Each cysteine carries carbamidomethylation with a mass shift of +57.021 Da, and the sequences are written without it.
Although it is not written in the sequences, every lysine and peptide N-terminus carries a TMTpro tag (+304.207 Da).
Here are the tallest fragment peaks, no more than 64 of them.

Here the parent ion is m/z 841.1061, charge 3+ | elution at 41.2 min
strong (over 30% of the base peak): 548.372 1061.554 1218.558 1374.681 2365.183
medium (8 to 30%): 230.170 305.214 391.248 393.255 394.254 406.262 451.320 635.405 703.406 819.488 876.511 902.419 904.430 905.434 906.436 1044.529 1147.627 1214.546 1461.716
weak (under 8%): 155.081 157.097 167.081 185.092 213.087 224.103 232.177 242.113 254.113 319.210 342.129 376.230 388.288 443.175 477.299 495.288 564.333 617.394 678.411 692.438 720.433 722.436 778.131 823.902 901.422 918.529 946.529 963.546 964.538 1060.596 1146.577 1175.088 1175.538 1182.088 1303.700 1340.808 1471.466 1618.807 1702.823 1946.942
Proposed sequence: TASRPEDTPDSPSGPSSPK
Posterior probability: 0.99
Modifications: only the fixed ones
Explained intensity: 63%
Protein: F-actin-uncapping protein LRRC16A (Carmil1, Q6EDY6)
Location: 1279-1297
Species: Mus musculus
Order not fixed by the main ion series: P5-E6, T8-D10
Ion assignments: 451.320 -> y1; 548.372 -> y2; 635.405 -> y3; 722.436 -> y4; 819.488 -> y5; 876.511 -> y6; 963.546 -> y7; 1060.596 -> y8; 1147.627 -> y9; 406.262 -> b1; 477.299 -> b2; 564.333 -> b3; 720.433 -> b4; 946.529 -> b6; 1061.554 -> b7; 1374.681 -> b10; 1461.716 -> b11; 1702.823 -> b14; 617.394 -> y3-H2O; 703.406 -> b4-NH3; 1044.529 -> b7-NH3; 692.438 -> a4; 918.529 -> a6; 155.081 -> internal-GP; 157.097 -> internal-SP-CO; 167.081 -> internal-SP-H2O; 185.092 -> internal-SP; 213.087 -> internal-PD; 224.103 -> internal-PSG-H2O; 242.113 -> internal-PSG; 342.129 -> internal-PED; 443.175 -> internal-PEDT; 305.214 -> whole tag

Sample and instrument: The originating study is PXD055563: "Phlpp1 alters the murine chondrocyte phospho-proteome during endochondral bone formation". Species of origin: Mus musculus. Conditions of this sample: material: chondrocytes; extract: total protein (unenriched); fraction: 08. The digestion used trypsin. Instrument for these spectra: Orbitrap Fusion Lumos.